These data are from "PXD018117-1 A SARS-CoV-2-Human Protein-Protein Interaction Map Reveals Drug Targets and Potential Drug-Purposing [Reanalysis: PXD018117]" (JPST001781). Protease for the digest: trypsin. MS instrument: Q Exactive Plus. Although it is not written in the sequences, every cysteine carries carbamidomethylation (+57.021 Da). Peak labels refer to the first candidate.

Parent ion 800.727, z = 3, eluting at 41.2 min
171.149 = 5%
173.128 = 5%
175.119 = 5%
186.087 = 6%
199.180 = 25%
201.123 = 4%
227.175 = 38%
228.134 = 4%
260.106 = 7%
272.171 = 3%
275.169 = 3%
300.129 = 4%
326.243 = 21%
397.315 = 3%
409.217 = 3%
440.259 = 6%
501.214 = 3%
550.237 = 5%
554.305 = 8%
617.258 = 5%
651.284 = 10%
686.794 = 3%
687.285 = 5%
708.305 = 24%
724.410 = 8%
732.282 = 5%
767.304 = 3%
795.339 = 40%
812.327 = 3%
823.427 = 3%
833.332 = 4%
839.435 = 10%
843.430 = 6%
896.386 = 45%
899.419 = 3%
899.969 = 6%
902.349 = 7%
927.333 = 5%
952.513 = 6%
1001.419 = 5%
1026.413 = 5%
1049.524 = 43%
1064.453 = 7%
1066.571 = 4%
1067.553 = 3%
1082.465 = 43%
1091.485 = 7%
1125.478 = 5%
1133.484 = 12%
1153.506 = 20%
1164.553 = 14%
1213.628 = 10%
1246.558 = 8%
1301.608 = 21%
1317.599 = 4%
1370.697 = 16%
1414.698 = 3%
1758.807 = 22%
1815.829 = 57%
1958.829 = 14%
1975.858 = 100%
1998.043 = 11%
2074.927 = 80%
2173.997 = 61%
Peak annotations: 175.12 = y(1) +R; 409.22 = y(3) +YA; 823.43 = y(7); 1049.52 = y(9) +PE; 1164.55 = y(10) +D; 1301.61 = y(11) +H; 1414.70 = y(12) +I; 1758.81 = y(15) +PCS; 1815.83 = y(16) +G; 1975.86 = y(17) +C; 2074.93 = y(18) +V; 2174.00 = y(19) +V; 227.18 = b(2) +LL; 326.24 = b(3) +V; 899.42 = y(16)-H2O 2+; 1958.83 = y(17)-NH3; 199.18 = a(2); 173.13 = internal SI-CO; 201.12 = internal SI; 260.11 = internal VC
Best candidate: LLVVCGPCSIHDPETALEYAR [99%]
Mods: only the fixed ones
Calculated mass: 2399.1614 Da
Intensity explained: 57%
Bond coverage: 12 of 20
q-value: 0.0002